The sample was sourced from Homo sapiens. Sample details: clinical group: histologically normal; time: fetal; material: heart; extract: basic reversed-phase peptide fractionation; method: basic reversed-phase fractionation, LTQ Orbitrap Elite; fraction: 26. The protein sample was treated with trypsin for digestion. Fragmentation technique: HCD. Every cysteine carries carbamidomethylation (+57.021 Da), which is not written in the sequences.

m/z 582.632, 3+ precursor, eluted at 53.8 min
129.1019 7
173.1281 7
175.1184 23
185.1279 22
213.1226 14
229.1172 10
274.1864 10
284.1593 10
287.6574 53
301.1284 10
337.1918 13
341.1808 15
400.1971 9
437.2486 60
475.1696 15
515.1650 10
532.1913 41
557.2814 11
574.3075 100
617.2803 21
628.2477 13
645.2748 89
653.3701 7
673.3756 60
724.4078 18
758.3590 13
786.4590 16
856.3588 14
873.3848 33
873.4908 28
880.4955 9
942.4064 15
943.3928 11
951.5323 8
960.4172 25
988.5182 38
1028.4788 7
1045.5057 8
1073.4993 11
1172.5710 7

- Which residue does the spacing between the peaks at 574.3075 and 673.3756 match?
  The residue matching the gap of 99.0681 is valine (V), residue mass 99.0684.

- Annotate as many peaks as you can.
  175.12 is y1 +R | 274.19 is y2 +V | 437.25 is y3 +Y | 574.31 is y4 +H | 287.66 is y4²⁺ | 673.38 is y5 +V | 337.19 is y5²⁺ | 786.46 is y6 +L | 873.49 is y7 +S | 988.52 is y8 +D | 475.17 is b3 +(+43.01)-RCD | 532.19 is b4 +G | 645.27 is b5 +L | 758.36 is b6 +I | 873.38 is b7 +D | 960.42 is b8 +S | 1073.50 is b9 +L | 1172.57 is b10 +V | 557.28 is y4-NH3 | 515.17 is b4-NH3 | 628.25 is b5-NH3 | 856.36 is b7-NH3 | 942.41 is b8-H2O | 943.39 is b8-NH3 | 617.28 is a5 | 1045.51 is a9 | 229.12 is ID internal | 301.13 is HY internal | 400.20 is VHY internal

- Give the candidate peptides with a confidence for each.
  (+43.01)-RCDGLIDSLVHYVR (very high, 99%)

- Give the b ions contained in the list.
  b3, b4, b5, b6, b7, b8, b9 and b10.

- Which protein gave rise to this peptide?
  Plakophilin-2 (PKP2, Q99959), residues 578 to 591.

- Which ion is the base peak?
  m/z 574.3075: y4, the last 4 residues (HYVR), charge 1+.